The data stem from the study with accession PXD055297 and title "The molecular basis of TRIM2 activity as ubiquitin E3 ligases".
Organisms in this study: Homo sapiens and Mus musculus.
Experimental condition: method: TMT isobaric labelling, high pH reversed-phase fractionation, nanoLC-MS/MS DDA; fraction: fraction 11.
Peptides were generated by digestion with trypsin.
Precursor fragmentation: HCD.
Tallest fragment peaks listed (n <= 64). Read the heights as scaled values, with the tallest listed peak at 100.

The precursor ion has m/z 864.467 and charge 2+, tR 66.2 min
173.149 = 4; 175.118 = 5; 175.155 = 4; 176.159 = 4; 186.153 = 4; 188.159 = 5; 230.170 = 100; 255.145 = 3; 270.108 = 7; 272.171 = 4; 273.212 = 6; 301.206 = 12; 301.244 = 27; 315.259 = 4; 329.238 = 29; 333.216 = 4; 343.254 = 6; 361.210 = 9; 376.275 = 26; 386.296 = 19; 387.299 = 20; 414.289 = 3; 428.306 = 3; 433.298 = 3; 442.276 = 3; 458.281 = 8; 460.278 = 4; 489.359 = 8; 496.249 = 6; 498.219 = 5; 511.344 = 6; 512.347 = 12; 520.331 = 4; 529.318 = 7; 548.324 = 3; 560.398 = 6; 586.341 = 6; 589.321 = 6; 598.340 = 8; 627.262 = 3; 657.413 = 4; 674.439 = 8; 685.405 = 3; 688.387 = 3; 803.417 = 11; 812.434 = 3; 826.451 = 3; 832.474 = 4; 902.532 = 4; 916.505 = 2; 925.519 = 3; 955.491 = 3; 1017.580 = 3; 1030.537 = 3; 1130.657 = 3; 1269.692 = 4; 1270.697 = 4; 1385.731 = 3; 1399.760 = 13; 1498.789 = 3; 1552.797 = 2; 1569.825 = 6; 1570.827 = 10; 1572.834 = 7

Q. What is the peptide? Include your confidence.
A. {"[TMT6plex]-MVEVDIYESGK[TMT6plex]": "99%"}

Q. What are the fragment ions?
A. 230.170 -> tag ion, 333.216 -> a1, 361.210 -> b1, 376.275 -> y1, 433.298 -> y2, 460.278 -> b2, 520.331 -> y3, 589.321 -> b3, 688.387 -> b4, 803.417 -> b5, 812.434 -> y5, 916.505 -> b6, 925.519 -> y6
Apparently also in the isolation window: [TMT6plex]-AIDGVMFSEGDK[TMT6plex] (2+), giving 414.289 -> b2, 529.318 -> b3, 548.324 -> y3, 586.341 -> b4, 685.405 -> b5